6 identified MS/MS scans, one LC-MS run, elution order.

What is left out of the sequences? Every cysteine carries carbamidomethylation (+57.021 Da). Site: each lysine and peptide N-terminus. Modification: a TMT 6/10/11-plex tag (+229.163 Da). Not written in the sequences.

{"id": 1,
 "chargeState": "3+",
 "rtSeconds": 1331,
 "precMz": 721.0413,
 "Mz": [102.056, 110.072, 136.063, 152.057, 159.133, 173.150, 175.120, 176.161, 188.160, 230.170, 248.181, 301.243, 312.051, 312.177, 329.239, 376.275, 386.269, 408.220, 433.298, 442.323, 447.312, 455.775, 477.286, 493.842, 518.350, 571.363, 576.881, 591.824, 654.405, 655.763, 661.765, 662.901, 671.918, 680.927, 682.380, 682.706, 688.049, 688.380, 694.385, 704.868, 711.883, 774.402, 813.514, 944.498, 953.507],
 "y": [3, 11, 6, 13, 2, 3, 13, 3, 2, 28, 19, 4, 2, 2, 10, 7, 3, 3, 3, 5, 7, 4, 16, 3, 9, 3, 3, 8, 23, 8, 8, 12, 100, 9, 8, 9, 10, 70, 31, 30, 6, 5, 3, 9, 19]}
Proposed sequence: VIET[Phospho]PENDFKHHR with an M+1 precursor
ID confidence: secure
Matched peaks: 102.06 = imm. E; 110.07 = imm. H; 175.12 = y1; 230.17 = cleaved tag; 301.24 = a1; 312.18 = y2; 329.24 = b1; 442.32 = b2; 477.29 = y5^2+; 571.36 = b3; 591.82 = y7^2+; 654.41 = b4-H3PO4; 688.05 = prec-H3PO4^3+; 688.38 = prec-H3PO4^3+ 13C; 704.87 = y9^2+; 944.50 = b12-H3PO4^2+

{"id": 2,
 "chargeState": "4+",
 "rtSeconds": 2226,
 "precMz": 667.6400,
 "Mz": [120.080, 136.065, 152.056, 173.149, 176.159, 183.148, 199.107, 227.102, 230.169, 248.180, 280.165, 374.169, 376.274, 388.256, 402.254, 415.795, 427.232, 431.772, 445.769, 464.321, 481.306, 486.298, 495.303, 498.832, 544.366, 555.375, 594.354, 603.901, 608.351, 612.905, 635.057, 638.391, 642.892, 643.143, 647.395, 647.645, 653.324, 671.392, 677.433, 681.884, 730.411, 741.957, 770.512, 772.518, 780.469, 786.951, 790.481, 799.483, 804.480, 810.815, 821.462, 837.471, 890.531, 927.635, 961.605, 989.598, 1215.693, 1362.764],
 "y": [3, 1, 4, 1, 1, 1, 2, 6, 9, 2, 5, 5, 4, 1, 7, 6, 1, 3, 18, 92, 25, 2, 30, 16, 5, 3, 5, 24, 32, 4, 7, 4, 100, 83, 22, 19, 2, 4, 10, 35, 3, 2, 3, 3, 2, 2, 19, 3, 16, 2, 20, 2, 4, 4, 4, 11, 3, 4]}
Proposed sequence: SKESVPEFPLS[Phospho]PPKK with an M+1 precursor
ID confidence: secure
Matched peaks: 120.08 = imm. F; 199.11 = PE-CO internal; 227.10 = PE internal; 230.17 = cleaved tag; 374.17 = PEF internal; 376.27 = y1; 402.25 = b3^2+; 415.80 = y3^2+; 445.77 = b4^2+; 464.32 = y4^2+; 486.30 = b5-H2O^2+; 495.30 = b5^2+; 498.83 = y5-H3PO4^2+; 555.38 = y6-H3PO4^2+; 603.90 = y7-H3PO4^2+; 608.35 = b7^2+; 642.89 = prec-H3PO4^4+; 643.14 = prec-H3PO4^4+ 13C; 677.43 = y8-H3PO4^2+; 681.88 = b8^2+; 730.41 = b9^2+; 741.96 = y9-H3PO4^2+; 786.95 = b10^2+; 790.48 = y10-H3PO4^2+; 821.46 = b11-H3PO4^2+; 890.53 = b4; 927.64 = y4; 961.61 = a5; 989.60 = b5; 1215.69 = b7; 1362.76 = b8

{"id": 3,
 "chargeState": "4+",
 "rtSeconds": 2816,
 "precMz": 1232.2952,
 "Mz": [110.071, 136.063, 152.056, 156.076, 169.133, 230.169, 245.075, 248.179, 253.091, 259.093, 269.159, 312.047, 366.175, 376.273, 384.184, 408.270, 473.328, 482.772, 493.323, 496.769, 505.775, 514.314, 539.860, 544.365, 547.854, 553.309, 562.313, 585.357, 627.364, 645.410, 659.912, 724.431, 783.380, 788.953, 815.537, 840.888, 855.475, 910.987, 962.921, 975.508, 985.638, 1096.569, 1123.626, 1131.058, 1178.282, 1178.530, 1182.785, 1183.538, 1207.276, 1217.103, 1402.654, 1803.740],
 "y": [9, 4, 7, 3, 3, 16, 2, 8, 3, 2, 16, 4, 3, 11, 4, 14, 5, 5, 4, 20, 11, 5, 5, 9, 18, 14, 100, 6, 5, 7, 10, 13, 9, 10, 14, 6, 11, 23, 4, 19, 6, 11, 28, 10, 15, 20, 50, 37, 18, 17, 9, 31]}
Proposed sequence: LKDLGHPVEEEDELES[Phospho]GDQEDEDDES[Phospho]EDPGKDLDHI with an M+1 precursor
ID confidence: probable
Matched peaks: 110.07 = imm. H; 230.17 = cleaved tag; 245.08 = ED internal; 253.09 = DH internal; 259.09 = EE internal; 269.16 = y2; 366.18 = y3-H2O; 384.18 = y3; 408.27 = b3^2+; 493.32 = b5^2+; 553.31 = y8-H2O^2+; 562.31 = y8^2+; 627.36 = DPGK internal; 659.91 = b8^2+; 724.43 = b9^2+; 783.38 = y12-H3PO4^2+; 788.95 = b10^2+; 815.54 = b3; 840.89 = y13-H3PO4^2+; 855.48 = PGKDLD internal; 910.99 = b12^2+; 962.92 = y15-H3PO4^2+; 975.51 = b13^2+; 985.64 = b5; 1096.57 = b15^2+; 1123.63 = y8; 1217.10 = b18-H3PO4^2+

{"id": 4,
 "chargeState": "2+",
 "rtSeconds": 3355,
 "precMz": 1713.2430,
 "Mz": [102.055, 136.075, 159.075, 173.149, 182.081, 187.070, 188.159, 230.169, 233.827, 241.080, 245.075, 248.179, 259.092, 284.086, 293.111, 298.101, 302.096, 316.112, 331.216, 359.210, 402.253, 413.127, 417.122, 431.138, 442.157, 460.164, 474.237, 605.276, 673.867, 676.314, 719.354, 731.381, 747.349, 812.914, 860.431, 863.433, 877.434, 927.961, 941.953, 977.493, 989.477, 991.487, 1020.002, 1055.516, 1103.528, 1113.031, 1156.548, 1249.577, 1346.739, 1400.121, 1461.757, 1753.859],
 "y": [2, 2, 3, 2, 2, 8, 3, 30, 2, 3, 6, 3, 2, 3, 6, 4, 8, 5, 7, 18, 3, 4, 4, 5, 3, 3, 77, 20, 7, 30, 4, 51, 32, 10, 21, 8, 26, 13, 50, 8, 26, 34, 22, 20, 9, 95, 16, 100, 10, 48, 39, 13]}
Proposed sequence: EDMAALEKDYEEVGADSADGEDEGEEY with an M+1 precursor
ID confidence: secure
Matched peaks: 102.06 = imm. E; 136.08 = imm. Y; 159.08 = SA internal; 182.08 = y1; 187.07 = AD internal; 230.17 = cleaved tag; 241.08 = EE-H2O internal; 245.08 = ED internal; 259.09 = EE internal; 284.09 = DGE-H2O internal; 293.11 = y2-H2O; 298.10 = EGE-H2O internal; 302.10 = DGE internal; 316.11 = EGE internal; 331.22 = a1; 359.21 = b1; 417.12 = DGED internal; 431.14 = GEDE internal; 474.24 = b2; 605.28 = b3; 676.31 = b4; 719.35 = a5; 747.35 = b5; 860.43 = b6; 989.48 = b7; 991.49 = b13^2+; 1020.00 = b14^2+; 1055.52 = b15^2+; 1113.03 = b16^2+; 1156.55 = b17^2+; 1249.58 = b19^2+; 1346.74 = b8; 1400.12 = b22^2+; 1461.76 = b9; 1753.86 = b11

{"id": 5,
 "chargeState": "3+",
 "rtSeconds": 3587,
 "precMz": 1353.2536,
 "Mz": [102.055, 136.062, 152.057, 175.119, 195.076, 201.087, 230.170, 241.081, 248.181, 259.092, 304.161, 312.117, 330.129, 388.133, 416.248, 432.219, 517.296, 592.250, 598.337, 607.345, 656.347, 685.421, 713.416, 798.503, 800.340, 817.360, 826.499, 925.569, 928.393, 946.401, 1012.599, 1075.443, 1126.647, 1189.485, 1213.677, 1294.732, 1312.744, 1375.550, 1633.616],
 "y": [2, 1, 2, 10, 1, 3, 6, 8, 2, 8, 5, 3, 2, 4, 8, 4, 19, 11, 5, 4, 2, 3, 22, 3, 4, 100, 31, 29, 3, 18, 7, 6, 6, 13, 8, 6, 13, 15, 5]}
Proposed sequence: WTPVIVSNSVVS[Phospho]EEEEEEAEEGENEEPQCQER with an M+1 precursor
ID confidence: secure
Matched peaks: 102.06 = imm. E; 175.12 = y1; 201.09 = EA internal; 230.17 = cleaved tag; 241.08 = EE-H2O internal; 259.09 = EE internal; 304.16 = y2; 312.12 = EEA-H2O internal; 330.13 = EEA internal; 388.13 = EEE internal; 416.25 = b1; 432.22 = y3; 517.30 = b2; 592.25 = y4; 685.42 = a4; 713.42 = b4; 798.50 = a5; 800.34 = y6-NH3; 817.36 = y6; 826.50 = b5; 925.57 = b6; 928.39 = y7-H2O; 946.40 = y7; 1012.60 = b7; 1075.44 = y8; 1126.65 = b8; 1189.49 = y9; 1213.68 = b9; 1294.73 = b10-H2O; 1312.74 = b10; 1375.55 = y11

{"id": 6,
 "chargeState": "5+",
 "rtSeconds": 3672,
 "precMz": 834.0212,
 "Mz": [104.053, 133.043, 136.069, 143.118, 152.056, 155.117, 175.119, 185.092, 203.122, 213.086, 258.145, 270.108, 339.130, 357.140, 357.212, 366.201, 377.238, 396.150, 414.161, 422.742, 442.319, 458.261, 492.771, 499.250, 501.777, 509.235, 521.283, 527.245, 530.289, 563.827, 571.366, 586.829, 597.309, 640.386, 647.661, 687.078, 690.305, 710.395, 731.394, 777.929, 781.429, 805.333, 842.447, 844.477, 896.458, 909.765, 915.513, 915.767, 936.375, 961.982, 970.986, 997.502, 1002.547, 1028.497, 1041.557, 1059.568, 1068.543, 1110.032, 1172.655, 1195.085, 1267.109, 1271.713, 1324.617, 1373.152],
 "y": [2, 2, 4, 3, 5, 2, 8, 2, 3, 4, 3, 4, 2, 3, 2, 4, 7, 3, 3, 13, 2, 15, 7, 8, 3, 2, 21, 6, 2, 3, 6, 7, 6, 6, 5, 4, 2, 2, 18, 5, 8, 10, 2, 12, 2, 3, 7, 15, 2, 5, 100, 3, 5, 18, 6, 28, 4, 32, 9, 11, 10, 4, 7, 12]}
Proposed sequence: VLECLASGIVM[Oxidation]PDGSGIYDPCEKEATDAIGHLDR with an M+3 precursor
ID confidence: secure
Matched peaks: 104.05 = imm. M; 133.04 = imm. C(cam); 175.12 = y1; 185.09 = PD-CO internal; 213.09 = PD internal; 258.15 = SGI internal; 270.11 = PDG internal; 357.14 = PDGS internal; 357.21 = SGIV internal; 414.16 = PDGSG internal; 442.32 = b2; 499.25 = y9^2+; 527.25 = PDGSGI internal; 571.37 = b3; 597.31 = y5; 647.66 = y15^3+; 710.40 = y6; 731.39 = b4; 777.93 = y12^2+; 781.43 = y7; 842.45 = y13^2+; 844.48 = b5; 896.46 = y8; 915.51 = b6; 915.77 = y23^3+; 961.98 = y15-H2O^2+; 970.99 = y15^2+; 997.50 = y9; 1002.55 = b7; 1028.50 = y16^2+; 1041.56 = b8-H2O; 1059.57 = b8; 1068.54 = y10; 1110.03 = y17^2+; 1172.66 = b9; 1195.09 = y19^2+; 1267.11 = y21^2+; 1271.71 = b10; 1324.62 = y22^2+; 1373.15 = y23^2+

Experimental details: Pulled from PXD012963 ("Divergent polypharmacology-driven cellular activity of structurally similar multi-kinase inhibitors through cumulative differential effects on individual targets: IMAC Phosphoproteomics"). The sample derives from Homo sapiens. The study compares two structurally related multi-kinase inhibitors, foretinib and cabozantinib, in lung cancer cells to explain their different anticancer activity. This dataset holds IMAC phosphoproteomics of H1155 cells treated with either drug or DMSO in duplicate, with all six samples combined in one TMT 6-plex pool and split into fractions. The sample: strain: NCI-H1155; material: cells; health: lung cancer cell line; dose: 1 µM; time: 3 h; extract: IMAC phosphopeptide enrichment; tmt channels: DMSO vehicle, foretinib, cabozantinib (duplicates each). The enzyme used for digestion was trypsin. Recorded on Q Exactive.